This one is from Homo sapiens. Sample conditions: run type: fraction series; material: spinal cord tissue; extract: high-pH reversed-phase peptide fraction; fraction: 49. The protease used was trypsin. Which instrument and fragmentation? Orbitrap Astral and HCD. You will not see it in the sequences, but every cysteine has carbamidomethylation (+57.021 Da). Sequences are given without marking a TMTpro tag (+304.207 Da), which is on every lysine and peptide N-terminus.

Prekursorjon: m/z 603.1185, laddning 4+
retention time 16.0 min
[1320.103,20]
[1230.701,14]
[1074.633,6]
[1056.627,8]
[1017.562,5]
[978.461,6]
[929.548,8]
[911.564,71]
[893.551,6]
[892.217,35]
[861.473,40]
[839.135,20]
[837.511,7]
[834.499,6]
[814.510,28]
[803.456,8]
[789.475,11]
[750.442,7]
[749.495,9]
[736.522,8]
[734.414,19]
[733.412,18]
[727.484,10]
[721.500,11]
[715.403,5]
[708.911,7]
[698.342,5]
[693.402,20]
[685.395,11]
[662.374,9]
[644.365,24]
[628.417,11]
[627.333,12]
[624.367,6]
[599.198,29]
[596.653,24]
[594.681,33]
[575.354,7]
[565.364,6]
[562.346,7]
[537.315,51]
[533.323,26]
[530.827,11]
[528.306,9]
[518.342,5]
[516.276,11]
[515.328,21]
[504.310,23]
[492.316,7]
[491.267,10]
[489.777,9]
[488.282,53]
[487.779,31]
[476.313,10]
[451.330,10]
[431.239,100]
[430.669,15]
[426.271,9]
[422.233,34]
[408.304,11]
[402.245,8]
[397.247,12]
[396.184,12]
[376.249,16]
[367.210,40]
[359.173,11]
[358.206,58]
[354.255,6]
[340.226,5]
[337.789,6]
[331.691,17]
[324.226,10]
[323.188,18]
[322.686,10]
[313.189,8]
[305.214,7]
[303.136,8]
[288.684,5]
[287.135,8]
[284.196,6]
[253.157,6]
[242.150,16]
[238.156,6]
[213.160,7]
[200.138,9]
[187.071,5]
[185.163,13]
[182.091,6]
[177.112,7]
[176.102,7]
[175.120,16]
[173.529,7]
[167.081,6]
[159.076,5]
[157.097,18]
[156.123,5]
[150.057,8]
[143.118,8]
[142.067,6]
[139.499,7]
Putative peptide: AQASAQLVIQALPSVLINIR (confidence 99%)
PTMs: only the fixed ones; Calculated monoisotopic mass: 2408.4440 Da; Precursor mass error: +0.4 ppm; Explained intensity: 25%; Bond coverage: 13 of 19; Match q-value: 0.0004; Neutral mass: 2408.445 Da; Order taken from the database: L7-L12, N18-I19
Explained peaks: 175.120 -> y1, 402.245 -> y3, 515.328 -> y4, 628.417 -> y5, 727.484 -> y6, 814.510 -> y7, 911.564 -> y8, 376.249 -> b1, 504.310 -> b2, 575.354 -> b3, 662.374 -> b4, 733.412 -> b5, 861.473 -> b6, 893.551 -> y8-H2O, 644.365 -> b4-H2O, 715.403 -> b5-H2O, 476.313 -> a2, 287.135 -> internal QAS, 313.189 -> internal AQL, 397.247 -> internal LPSV, 426.271 -> internal IQAL, 624.367 -> internal PSVLIN, 305.214 -> intact tag